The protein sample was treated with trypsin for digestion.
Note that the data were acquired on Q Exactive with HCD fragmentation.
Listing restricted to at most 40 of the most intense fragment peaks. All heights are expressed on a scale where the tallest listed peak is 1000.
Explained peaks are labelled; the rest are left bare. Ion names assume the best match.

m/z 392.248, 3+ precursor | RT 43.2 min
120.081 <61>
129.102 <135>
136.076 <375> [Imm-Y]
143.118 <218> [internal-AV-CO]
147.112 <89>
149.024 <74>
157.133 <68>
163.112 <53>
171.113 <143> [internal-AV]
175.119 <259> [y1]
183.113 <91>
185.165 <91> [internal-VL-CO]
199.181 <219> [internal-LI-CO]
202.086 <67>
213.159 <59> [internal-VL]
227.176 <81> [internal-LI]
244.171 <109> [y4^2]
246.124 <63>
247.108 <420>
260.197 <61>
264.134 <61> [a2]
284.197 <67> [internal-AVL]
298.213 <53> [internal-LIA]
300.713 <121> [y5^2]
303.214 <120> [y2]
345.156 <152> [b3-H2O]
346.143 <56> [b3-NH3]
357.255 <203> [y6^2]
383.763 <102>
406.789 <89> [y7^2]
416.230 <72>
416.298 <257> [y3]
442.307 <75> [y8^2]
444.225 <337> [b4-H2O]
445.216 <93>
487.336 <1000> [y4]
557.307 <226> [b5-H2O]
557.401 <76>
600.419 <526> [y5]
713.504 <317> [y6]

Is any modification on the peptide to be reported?
No modifications to list.

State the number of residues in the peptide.
10 residues long.

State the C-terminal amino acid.
The residue is arginine (R).

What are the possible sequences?
QYAVLIALKR [99%]